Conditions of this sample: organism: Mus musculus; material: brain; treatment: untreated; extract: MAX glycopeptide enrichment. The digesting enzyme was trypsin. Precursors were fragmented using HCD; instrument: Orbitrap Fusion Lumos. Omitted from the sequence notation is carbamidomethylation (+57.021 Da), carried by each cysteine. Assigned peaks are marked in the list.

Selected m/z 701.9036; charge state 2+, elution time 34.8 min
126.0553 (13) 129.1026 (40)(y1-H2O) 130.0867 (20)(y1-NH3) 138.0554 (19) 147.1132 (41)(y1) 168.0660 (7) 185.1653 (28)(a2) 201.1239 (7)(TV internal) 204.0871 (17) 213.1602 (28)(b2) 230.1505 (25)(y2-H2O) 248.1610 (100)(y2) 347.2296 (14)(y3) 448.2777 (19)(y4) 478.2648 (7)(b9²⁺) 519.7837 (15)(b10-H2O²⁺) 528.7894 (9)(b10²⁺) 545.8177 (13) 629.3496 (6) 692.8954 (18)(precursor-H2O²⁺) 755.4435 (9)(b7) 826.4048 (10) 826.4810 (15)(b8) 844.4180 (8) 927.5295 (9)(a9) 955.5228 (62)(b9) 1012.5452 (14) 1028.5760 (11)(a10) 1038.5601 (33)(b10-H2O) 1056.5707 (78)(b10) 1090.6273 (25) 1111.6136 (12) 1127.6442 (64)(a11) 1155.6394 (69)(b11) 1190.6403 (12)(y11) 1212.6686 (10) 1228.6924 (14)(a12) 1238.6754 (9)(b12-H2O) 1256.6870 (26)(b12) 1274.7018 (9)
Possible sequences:
1. VLVERSAAETVTK (0.99)
Calculated monoisotopic mass: 1401.7827 Da; Cleavages seen: 7 of 12; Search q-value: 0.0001; Stretches of unproven order: V1-L2, V3-A7